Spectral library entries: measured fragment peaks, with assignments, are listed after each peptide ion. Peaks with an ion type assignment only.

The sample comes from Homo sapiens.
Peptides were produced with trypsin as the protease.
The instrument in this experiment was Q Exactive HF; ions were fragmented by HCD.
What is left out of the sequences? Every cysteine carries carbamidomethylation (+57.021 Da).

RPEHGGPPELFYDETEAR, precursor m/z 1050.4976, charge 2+
1925.869(6) <b17>
1854.842(12) <b16>
1846.826(9) <y16>
1717.776(12) <y15>
1624.753(5) <b14>
1495.705(25) <b13>
1143.532(5) <y9>
1041.982(100) <parent-NH3^2+>
1041.487(59) <parent-H2O^2+>
963.435(5) <b17^2+>
957.453(8) <b9>
918.913(3) <b16-H2O^2+>
731.359(4) <b7>
605.289(30) <y5>
555.209(4) <int FYDE>
476.245(6) <y4>
383.204(6) <b3>
254.162(12) <b2>
246.156(18) <y2>
175.119(12) <y1>
157.108(3) <y1-H2O>
Match confidence: firm

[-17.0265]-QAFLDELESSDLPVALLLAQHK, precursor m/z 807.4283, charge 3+
1491.864(10) <y14>
1404.809(7) <y13>
1317.800(6) <y12>
1202.761(8) <y11>
1089.678(100) <y10>
1072.662(4) <y10-NH3>
992.608(7) <y9>
989.536(4) <y18^2+>
893.557(19) <y8>
867.484(7) <y16^2+>
822.519(10) <y7>
810.948(7) <y15^2+>
802.439(5) <y15-NH3^2+>
801.945(4) <y15-H2O^2+>
800.388(3) <b7>
746.440(8) <y14^2+>
709.437(15) <y6>
687.298(11) <b6>
607.419(4) <int PVALLL>
601.878(5) <y11^2+>
596.354(15) <y5>
558.256(23) <b5>
545.344(18) <y10^2+>
494.333(4) <int PVALL>
483.268(13) <y4>
471.246(3) <int LDEL>
443.230(19) <b4>
419.140(5) <int ESSD>
415.233(15) <a4>
412.228(5) <y3>
403.182(4) <int SSDL>
376.189(15) <int FLD>
358.161(17) <int LDE>
340.151(3) <int LDE-H2O>
330.144(13) <b3>
302.150(6) <a3>
290.098(14) <int SSD>
284.170(7) <y2>
268.165(5) <int PVA>
261.158(7) <int FL>
245.077(14) <int DE>
243.134(8) <int EL>
233.165(5) <int FL-CO>
229.118(7) <int LD>
219.113(5) <int AF>
217.082(3) <int ES>
215.139(9) <int EL-CO>
201.124(5) <int LD-CO>
197.129(6) <int PV>
191.117(4) <int AF-CO>
169.133(4) <int PV-CO>
Match confidence: firm

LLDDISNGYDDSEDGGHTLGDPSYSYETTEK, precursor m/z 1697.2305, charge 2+
2787.161(1) <b26>
2623.083(3) <y24>
2606.110(1) <b25-H2O>
2566.047(1) <y23>
2537.074(2) <b24>
2402.993(3) <y22>
2287.963(6) <y21>
2189.921(44) <b21>
2172.917(17) <y20>
2171.910(6) <b21-H2O>
2154.909(3) <y20-H2O>
2074.889(3) <b20>
2017.866(7) <b19>
1999.862(3) <b19-H2O>
1989.878(1) <a19>
1956.854(4) <y18>
1904.788(6) <b18>
1886.778(2) <b18-H2O>
1841.832(17) <y17>
1823.818(2) <y17-H2O>
1803.741(7) <b17>
1786.733(1) <b17-NH3>
1785.751(2) <b17-H2O>
1784.821(2) <y16>
1775.749(2) <a17>
1727.776(4) <y15>
1688.721(21) <parent-NH3^2+>
1688.217(9) <parent-H2O^2+>
1590.721(8) <y14>
1584.144(2) <y29^2+>
1575.651(1) <y29-NH3^2+>
1572.714(1) <y14-H2O>
1552.632(6) <b14>
1526.633(4) <y28^2+>
1489.674(8) <y13>
1469.117(4) <y27^2+>
1460.612(1) <y27-NH3^2+>
1420.565(2) <b13-NH3>
1412.564(4) <y26^2+>
1403.573(2) <y26-H2O^2+>
1376.587(17) <y12>
1369.076(2) <y25^2+>
1358.563(1) <y12-H2O>
1319.561(5) <y11>
1312.023(2) <y24^2+>
1221.526(4) <b11>
1204.536(100) <y10>
1186.527(7) <y10-H2O>
1107.487(3) <y9>
1106.495(2) <b10>
1020.451(5) <y8>
991.471(2) <b9>
857.389(11) <y7>
828.404(2) <b8>
811.391(1) <b8-NH3>
771.380(2) <b7>
770.357(6) <y6>
727.291(2) <int PSYSYE>
657.342(2) <b6>
607.294(6) <y5>
589.286(1) <y5-H2O>
570.317(2) <b5>
542.318(3) <a5>
478.252(8) <y4>
457.230(8) <b4>
377.204(4) <y3>
344.146(2) <int LDD>
276.156(1) <y2>
Match confidence: firm